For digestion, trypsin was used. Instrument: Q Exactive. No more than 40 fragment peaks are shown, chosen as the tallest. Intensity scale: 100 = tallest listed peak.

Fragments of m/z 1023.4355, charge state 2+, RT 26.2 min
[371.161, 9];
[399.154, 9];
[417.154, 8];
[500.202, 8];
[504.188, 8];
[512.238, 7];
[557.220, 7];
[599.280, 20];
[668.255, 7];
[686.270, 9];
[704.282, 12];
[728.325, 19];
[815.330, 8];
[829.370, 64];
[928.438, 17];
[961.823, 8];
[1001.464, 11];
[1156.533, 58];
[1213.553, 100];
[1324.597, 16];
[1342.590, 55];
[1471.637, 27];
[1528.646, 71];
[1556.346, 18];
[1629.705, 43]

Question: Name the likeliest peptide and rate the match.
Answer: AESETGEEGPMVTESDIQH (firm)

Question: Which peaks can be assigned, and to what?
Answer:
599.280  y(5)
728.325  y(6)
829.370  y(7)
928.438  y(8)
1156.533  y(10)
1213.553  y(11)
1342.590  y(12)
1471.637  y(13)
1528.646  y(14)
1629.705  y(15)
704.282  b(7)
1324.597  y(12)-H2O
399.154  b(4)-H2O
500.202  b(5)-H2O
557.220  b(6)-H2O
686.270  b(7)-H2O